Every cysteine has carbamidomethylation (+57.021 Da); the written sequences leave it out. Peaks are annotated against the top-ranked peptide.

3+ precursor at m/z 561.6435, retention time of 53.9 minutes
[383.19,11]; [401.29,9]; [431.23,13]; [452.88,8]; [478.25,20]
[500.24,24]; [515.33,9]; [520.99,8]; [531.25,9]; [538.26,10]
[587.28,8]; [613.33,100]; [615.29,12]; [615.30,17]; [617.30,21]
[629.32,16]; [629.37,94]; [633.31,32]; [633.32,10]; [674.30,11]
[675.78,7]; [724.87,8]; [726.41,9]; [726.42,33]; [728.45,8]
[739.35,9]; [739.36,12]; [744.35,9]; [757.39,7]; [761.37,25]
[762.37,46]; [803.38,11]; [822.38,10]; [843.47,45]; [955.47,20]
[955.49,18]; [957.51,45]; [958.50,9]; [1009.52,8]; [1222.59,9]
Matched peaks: 401.29 (y3 +LIR), 515.33 (y4 +N), 629.37 (y5 +N), 728.45 (y6 +V), 843.47 (y7 +D), 957.51 (y8 +N), 500.24 (b4), 613.33 (b5 +I), 726.41 (b6 +I), 955.49 (b8 +ND), 478.25 (b8^2), 633.31 (b11-NH3^2)
Match: RVDEIINDVNNLIR
P(correct): 0.99
Could also be: nothing close
PTMs: none | Molecular formula: C71H123N23O24 | Monoisotopic mass: 1681.9111 Da | Mass error: -1.5 ppm | Taxon: Candidatus Lokiarchaeum

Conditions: The sample analysed here came from Candidatus Lokiarchaeum ossiferum. Experimental condition: material: formaldehyde-crosslinked cell lysate; treatment: anti-Lokiactin antibody pull-down; extract: immunoprecipitation, on-bead digest. Proteins were digested with trypsin. Spectrometer: timsTOF HT.